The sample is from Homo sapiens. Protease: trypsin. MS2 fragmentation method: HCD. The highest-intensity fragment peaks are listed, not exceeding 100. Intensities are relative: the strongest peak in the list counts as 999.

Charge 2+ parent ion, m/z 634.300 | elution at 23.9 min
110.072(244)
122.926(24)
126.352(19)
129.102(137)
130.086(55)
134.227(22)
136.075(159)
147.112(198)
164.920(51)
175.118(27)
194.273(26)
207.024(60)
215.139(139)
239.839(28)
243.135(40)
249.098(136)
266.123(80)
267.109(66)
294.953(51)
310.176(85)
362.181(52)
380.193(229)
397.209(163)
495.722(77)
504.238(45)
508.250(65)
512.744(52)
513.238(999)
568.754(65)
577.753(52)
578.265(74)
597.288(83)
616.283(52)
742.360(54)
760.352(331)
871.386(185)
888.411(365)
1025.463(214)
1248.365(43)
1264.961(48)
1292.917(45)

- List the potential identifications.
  {"LEHQYAQ[+0.9840]SYK": "99%"}

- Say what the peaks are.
  147.112  y1
310.176  y2
397.209  y3
597.288  y5
760.352  y6
888.411  y7
1025.463  y8
513.238  y8(2+)
577.753  y9(2+)
243.135  b2
380.193  b3
508.250  b4
742.360  b6
871.386  b7
129.102  y1-H2O
130.086  y1-NH3
504.238  y8-H2O(2+)
568.754  y9-H2O(2+)
362.181  b3-H2O
215.139  a2
249.098  int EH-H2O
266.123  int HQ
267.109  int EH
110.072  Imm-H
136.075  Imm-Y